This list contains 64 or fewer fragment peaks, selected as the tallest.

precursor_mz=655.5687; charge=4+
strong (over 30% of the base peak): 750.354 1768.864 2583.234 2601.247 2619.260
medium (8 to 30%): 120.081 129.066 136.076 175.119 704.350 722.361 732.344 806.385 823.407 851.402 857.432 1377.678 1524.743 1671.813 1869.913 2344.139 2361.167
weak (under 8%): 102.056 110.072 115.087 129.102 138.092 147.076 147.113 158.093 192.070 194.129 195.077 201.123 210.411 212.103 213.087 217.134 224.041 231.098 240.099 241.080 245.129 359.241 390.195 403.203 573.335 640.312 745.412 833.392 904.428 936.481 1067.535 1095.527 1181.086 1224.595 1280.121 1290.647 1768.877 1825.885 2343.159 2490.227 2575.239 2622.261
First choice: EQSSENSEIKIDDHASYIVDLAR
P(correct): 0.60
Alternatives: anything else - 0.40
Peak labels: 175.119: y1, 359.241: y3, 573.335: y5, 2490.227: y22, 158.093: y1-NH3, 2344.139: y21-H2O, 240.099: b2-H2O, 241.080: b2-NH3, 102.056: a1, 2619.260: precursor, 110.072: immonium H, 136.076: immonium Y

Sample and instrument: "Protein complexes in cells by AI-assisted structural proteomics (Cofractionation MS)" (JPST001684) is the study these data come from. Organism(s): Bacillus subtilis subsp. subtilis str. 168. Cleaved with trypsin. Acquisition was done on Q Exactive.